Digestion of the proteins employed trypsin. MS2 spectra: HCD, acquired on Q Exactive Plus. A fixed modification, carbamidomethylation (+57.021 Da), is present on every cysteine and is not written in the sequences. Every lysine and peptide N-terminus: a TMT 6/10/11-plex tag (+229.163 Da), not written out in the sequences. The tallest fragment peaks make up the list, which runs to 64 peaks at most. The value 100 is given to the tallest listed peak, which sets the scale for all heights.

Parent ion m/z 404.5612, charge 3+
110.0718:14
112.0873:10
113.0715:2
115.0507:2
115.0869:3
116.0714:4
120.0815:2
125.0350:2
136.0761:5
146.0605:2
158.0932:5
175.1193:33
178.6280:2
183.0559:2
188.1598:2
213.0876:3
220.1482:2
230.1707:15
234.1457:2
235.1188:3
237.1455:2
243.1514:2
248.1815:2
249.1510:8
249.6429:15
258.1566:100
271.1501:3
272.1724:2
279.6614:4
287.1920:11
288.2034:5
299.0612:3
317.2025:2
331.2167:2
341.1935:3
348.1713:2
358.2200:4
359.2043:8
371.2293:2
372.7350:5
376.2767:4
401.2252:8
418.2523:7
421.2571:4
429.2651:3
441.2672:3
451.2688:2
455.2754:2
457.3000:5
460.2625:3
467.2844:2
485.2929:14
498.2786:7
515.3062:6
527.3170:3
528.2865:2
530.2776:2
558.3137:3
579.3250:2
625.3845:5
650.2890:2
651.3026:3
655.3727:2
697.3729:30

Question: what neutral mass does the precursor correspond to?
A neutral mass of 1210.662 Da follows from (m/z − 1.00728) × 3.

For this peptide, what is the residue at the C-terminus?
Arginine, symbol R.

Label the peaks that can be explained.
- 175.1193: y1 +R
- 331.2167: y2 +R
- 418.2523: y3 +S
- 515.3062: y4 +P
- 258.1566: y4²⁺
- 287.1920: b1 +G
- 485.2929: b3 +PT
- 697.3729: b5 +PD
- 158.0932: y1-NH3
- 401.2252: y3-NH3
- 498.2786: y4-NH3
- 249.1510: y4-H2O²⁺
- 249.6429: y4-NH3²⁺
- 467.2844: b3-H2O
- 457.3000: a3
- 213.0876: PD internal
- 341.1935: PSR internal
- 112.0873: R-NH3 immonium
- 230.1707: intact tag

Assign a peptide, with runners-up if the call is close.
GPTPDPSRR
Est. probability: 99%
Could also be: none

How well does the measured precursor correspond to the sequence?
The mass error is -0.3 ppm, as the calculated m/z is 404.5613.

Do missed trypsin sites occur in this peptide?
n = 1; after R8.